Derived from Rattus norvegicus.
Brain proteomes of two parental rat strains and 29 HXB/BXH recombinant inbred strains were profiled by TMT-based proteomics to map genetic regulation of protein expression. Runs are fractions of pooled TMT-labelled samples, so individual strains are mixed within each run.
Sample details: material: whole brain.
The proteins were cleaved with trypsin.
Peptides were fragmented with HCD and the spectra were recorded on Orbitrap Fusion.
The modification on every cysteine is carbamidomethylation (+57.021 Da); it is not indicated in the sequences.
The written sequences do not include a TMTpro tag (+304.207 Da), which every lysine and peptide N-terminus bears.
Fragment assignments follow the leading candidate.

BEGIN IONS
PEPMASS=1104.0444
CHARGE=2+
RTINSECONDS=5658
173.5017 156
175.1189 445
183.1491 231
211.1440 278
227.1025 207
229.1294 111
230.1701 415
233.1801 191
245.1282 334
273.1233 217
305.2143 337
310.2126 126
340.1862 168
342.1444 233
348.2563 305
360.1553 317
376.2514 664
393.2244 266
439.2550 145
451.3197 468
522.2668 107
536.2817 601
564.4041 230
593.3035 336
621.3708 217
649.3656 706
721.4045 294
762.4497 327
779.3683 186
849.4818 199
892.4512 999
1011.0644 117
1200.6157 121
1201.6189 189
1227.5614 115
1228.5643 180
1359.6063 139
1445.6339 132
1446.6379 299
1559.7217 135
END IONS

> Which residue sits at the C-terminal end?
Residue: arginine (R).

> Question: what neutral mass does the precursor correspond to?
Neutral mass = 2 × (m/z − 1.00728) = 2206.074 Da.

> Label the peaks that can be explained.
175.12 = y1 +R, 393.22 = y3 +FA, 522.27 = y4 +E, 593.30 = y5 +A, 779.37 = y7 +GE, 892.45 = y8 +L, 1227.56 = y11 +GYD, 1445.63 = y13 +SM, 376.25 = b1 +A, 536.28 = b2 +C, 649.37 = b3 +L, 762.45 = b4 +I, 849.48 = b5 +S, 1200.62 = b8 +MGY, 229.13 = y2-NH3, 348.26 = a1, 621.37 = a3, 305.21 = tag ion

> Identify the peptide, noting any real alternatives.
ACLISMGYDLGEAEFAR
Confidence: 99%

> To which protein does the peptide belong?
Actinin alpha 2 (Actn2, A0A8I6ARF4), residues 854 to 870.

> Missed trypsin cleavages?
There are none.

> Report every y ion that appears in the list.
y1, y3, y4, y5, y7, y8, y11 and y13.